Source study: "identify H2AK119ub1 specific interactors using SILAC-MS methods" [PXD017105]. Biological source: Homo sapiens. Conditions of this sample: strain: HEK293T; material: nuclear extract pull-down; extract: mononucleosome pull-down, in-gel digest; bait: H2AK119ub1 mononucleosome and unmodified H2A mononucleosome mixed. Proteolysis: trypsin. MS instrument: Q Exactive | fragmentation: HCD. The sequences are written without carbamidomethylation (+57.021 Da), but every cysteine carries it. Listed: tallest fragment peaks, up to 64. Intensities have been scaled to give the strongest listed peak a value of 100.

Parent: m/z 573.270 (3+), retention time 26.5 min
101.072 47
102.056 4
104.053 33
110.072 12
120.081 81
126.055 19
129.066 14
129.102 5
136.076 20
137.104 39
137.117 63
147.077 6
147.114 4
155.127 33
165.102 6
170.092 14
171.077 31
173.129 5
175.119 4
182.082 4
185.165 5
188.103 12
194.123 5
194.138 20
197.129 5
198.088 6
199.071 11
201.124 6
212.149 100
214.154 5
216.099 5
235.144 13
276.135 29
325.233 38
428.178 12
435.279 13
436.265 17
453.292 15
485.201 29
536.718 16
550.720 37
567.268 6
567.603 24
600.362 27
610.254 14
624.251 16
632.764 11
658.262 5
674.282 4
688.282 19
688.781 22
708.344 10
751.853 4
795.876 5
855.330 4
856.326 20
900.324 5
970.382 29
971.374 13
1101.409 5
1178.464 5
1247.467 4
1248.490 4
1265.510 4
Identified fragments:
m/z 155.127: y1+ +K[Label:13C(6)15N(2)]
m/z 212.149: y2+ +G
m/z 325.233: y3+ +I
m/z 453.292: y4+ +Q
m/z 600.362: y5+ +F
m/z 708.344: y12++
m/z 751.853: y13++ +S
m/z 216.099: b2+ +QS
m/z 1265.510: b11+
m/z 137.117: y1-H2O+
m/z 194.138: y2-H2O+
m/z 435.279: y4-H2O+
m/z 436.265: y4-NH3+
m/z 198.088: b2-H2O+
m/z 199.071: b2-NH3+
m/z 856.326: b8-NH3+
m/z 428.178: b8-H2O++
m/z 970.382: b9-NH3+
m/z 485.201: b9-H2O++
m/z 1101.409: b10-NH3+
m/z 550.720: b10-H2O++
m/z 1248.490: b11-NH3+
m/z 624.251: b11-H2O++
m/z 688.282: b12-H2O++
m/z 688.781: b12-NH3++
m/z 101.072: a1+
m/z 188.103: a2+
m/z 567.268: precursor-H2O+++
m/z 276.135: int. FQ
m/z 104.053: M immonium
m/z 120.081: F immonium
Proposed peptide: QSSSSR[Label:13C(6)15N(4)]DDNMFQIGK[Label:13C(6)15N(2)]
Confidence in the match: near certain
Bond coverage: 7 of 14
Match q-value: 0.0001
Neutral mass: 1716.788 Da
Order taken from the database: Q1-S2, S4-M10